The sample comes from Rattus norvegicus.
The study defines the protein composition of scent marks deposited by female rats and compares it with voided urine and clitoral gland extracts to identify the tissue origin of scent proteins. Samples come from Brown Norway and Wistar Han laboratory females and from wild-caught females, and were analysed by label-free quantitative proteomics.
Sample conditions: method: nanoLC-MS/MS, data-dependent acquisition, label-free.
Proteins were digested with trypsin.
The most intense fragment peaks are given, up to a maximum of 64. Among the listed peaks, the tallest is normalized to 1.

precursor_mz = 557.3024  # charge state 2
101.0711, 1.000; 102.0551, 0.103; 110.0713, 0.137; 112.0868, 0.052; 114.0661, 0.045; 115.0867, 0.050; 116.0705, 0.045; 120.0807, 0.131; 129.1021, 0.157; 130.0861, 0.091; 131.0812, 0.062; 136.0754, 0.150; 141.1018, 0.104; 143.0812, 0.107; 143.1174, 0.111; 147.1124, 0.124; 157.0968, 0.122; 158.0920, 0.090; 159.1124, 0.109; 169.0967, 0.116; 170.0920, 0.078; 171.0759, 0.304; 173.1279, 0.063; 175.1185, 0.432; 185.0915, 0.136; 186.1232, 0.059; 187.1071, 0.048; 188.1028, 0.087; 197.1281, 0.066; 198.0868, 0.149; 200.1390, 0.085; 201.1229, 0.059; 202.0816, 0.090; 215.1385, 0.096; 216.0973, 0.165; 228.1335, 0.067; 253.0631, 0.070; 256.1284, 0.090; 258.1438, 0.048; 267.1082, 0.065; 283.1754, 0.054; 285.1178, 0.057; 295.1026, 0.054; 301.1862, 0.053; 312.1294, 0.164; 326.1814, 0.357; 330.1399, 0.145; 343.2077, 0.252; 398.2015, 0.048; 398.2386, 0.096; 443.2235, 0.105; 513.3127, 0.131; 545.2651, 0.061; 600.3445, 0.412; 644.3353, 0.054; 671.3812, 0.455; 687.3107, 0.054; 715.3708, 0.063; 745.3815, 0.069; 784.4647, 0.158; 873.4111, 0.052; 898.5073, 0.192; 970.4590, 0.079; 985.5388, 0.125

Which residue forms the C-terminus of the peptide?
Arginine (R)

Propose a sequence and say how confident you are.
1) [Carbamidomethyl]-ASNLASGIPAR 0.85

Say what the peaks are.
175.1185  y1
343.2077  y3
513.3127  y5
600.3445  y6
671.3812  y7
784.4647  y8
898.5073  y9
985.5388  y10
216.0973  b2
330.1399  b3
443.2235  b4
158.0920  y1-NH3
326.1814  y3-NH3
198.0868  b2-H2O
312.1294  b3-H2O
101.0711  a1
188.1028  a2
141.1018  internal PA-CO
169.0967  internal PA
200.1390  internal NL-CO
202.0816  internal SN
228.1335  internal NL
258.1438  internal SGI
112.0868  imm R-NH3

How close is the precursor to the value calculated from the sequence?
A theoretical m/z of 557.3042 puts the error at -3.2 ppm.

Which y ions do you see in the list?
y1, y3, y5, y6, y7, y8, y9 and y10.

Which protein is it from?
Ig-like domain-containing protein (ENSRNOG00000071026, F1LYU4), residues 54 to 64; it is shared, with other genes numbering 1.

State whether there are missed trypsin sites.
No missed sites.